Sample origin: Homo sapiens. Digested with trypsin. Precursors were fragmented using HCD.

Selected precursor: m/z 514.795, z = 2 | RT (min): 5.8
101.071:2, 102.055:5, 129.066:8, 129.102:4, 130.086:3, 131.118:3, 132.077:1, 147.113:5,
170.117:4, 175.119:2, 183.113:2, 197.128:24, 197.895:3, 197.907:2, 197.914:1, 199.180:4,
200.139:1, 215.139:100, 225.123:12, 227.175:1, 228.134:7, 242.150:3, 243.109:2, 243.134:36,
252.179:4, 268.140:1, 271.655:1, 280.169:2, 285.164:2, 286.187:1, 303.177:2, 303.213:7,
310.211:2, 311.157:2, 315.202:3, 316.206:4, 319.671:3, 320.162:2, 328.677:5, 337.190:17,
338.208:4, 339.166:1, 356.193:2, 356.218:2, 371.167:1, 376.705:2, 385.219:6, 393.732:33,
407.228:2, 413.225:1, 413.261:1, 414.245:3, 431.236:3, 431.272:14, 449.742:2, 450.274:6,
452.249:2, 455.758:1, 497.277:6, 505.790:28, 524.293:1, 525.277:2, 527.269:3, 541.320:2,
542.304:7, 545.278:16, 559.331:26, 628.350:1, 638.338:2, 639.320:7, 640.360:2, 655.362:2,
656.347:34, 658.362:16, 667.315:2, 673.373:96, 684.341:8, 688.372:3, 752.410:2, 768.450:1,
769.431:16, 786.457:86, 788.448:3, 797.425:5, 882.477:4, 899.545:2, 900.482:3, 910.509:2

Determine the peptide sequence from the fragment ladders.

Neutral precursor mass: 1027.575 Da, from m/z 514.795 at charge 2+.

Reading from the C-terminal end, the y series starts at water plus a proton (19.018):
y1 147.113: +128.095 = K
y2 303.213: +156.100 = R
y3 431.272: +128.059 = Q
y4 559.331: +128.059 = Q
y5 673.373: +114.042 = N
y6 786.457: +113.084 = L/I
y7 899.545: +113.088 = L/I
Beyond the last y ion, up to the whole peptide (MH+): 129.04 = E

The b series goes from the N-terminus, and its starting value is a proton (1.007):
b2 243.134: +242.127 = maybe E + L/I, or K + N; order not shown
b3 356.218: +113.084 = L/I
b ion 882.477: +526.259 = a gap of unknown composition
Taking water and the last b ion from MH+ leaves 128.10 = K

The matching sequence is EIINQQRK, which has a calculated mass of 1027.577 Da. The ladders do not distinguish L from I.

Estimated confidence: almost certain
Marked peaks: 147.113 (y1 +K); 303.213 (y2 +R); 431.272 (y3 +Q); 559.331 (y4 +Q); 280.169 (y4^2); 673.373 (y5 +N); 337.190 (y5^2); 786.457 (y6 +I); 393.732 (y6^2); 899.545 (y7 +I); 450.274 (y7^2); 243.134 (b2 +EI); 356.218 (b3 +I); 882.477 (b7); 129.102 (y1-18); 130.086 (y1-17); 286.187 (y2-17); 413.261 (y3-18); 414.245 (y3-17); 541.320 (y4-18); 542.304 (y4-17); 271.655 (y4-17^2); 656.347 (y5-17); 328.677 (y5-17^2); 769.431 (y6-17); 385.219 (y6-17^2); 225.123 (b2-18); 338.208 (b3-18); 452.249 (b4-18); 102.055 (a1); 215.139 (a2); 505.790 (prec-18^2); 199.180 (internal-II-28); 200.139 (internal-IN-28); 227.175 (internal-II); 228.134 (internal-IN); 243.109 (internal-NQ); 285.164 (internal-QR); 356.193 (internal-INQ); 371.167 (internal-NQQ); 413.225 (internal-QQR); 527.269 (internal-NQQR); 101.071 (Imm-Q)